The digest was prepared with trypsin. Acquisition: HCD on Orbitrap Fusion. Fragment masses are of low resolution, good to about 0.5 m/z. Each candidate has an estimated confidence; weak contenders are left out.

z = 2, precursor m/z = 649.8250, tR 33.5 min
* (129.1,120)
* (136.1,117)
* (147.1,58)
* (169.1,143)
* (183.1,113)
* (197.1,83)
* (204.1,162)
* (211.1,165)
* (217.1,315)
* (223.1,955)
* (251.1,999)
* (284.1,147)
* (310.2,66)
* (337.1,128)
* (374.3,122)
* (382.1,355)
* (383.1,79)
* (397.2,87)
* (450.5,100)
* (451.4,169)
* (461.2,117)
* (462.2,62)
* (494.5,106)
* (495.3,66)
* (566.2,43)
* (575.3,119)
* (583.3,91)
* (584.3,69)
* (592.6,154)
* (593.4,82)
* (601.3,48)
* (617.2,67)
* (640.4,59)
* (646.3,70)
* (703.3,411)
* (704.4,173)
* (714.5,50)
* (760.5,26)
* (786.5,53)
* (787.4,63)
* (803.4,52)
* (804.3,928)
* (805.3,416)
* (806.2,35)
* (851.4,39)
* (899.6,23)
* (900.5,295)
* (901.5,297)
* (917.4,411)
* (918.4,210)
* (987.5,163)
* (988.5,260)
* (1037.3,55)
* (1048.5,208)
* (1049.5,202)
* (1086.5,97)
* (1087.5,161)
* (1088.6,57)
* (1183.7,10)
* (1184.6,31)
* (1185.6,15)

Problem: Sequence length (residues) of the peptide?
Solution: It has 13 residues.

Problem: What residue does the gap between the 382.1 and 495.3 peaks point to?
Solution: Taking the difference yields 113.2, in agreement with leucine or isoleucine (L/I), residue mass 113.1.

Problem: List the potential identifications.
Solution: SYMITGANSGIGK
Chance of being right: 99%
Alternative assignments: n/a

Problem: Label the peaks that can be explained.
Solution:
147.1 → y1 +K
204.1 → y2 +G
374.3 → y4 +GI
461.2 → y5 +S
575.3 → y6 +N
646.3 → y7 +A
703.3 → y8 +G
804.3 → y9 +T
917.4 → y10 +I
1048.5 → y11 +M
251.1 → b2 +SY
382.1 → b3 +M
495.3 → b4 +I
129.1 → y1-H2O
786.5 → y9-H2O
787.4 → y9-NH3
899.6 → y10-H2O
900.5 → y10-NH3
223.1 → a2
136.1 → immonium Y
383.1 → b3 isotope
704.4 → y8 isotope
805.3 → y9 isotope
918.4 → y10 isotope

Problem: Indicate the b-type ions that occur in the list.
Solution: b2, b3 and b4.

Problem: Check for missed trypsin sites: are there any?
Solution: There are none.

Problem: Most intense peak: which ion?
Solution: That peak, m/z 251.1, is b2: the first 2 residues (SY), charge 1+.

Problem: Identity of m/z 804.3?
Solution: m/z 804.3, ion y9, the last 9 residues (TGANSGIGK), charge 1+.